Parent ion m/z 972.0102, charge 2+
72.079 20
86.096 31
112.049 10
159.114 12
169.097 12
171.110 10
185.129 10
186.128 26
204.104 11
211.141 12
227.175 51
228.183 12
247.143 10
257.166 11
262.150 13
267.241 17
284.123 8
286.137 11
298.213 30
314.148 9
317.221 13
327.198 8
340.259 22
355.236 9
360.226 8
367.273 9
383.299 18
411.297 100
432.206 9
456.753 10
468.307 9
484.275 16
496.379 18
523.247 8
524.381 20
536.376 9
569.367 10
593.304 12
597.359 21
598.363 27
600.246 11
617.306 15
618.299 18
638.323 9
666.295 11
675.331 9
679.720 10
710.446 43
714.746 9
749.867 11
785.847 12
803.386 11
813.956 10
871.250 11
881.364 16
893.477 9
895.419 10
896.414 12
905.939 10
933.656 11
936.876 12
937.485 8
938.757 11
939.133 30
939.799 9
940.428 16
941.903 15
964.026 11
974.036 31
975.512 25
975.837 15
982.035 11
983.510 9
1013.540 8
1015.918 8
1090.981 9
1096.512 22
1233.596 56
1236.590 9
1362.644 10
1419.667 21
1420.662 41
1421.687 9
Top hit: LLLAIGEPELIDTSTN[Deamidated]SR (0.85) / another sequence or form (0.15)
PTMs: deamidation on N16 | Formula: C84H143N21O31 | Calculated monoisotopic mass: 1942.0259 Da | Precursor error: -10.3 ppm | Bond coverage: 8 of 17 | Precursor neutral mass: 1942.006 Da | Order not shown by the fragments: P8-D12, T13-N16, S17-R18
Fragment assignments: 411.30 is b4, 1233.60 is y11, 227.18 is b2, 710.45 is b7, 86.10 is L/I immonium, 298.21 is LLA internal, 340.26 is b3, 1419.67 is y13, 524.38 is b5, 383.30 is a4, 617.31 is y11²⁺, 262.15 is y2, 666.30 is y6, 1362.64 is y12, 355.24 is LAIG internal, 284.12 is GEP internal

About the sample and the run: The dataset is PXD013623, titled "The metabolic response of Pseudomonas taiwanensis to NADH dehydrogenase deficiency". The material is from Pseudomonas taiwanensis. Protein digestion was performed with trypsin. Data were collected on 6550 iFunnel Q-TOF LC/MS.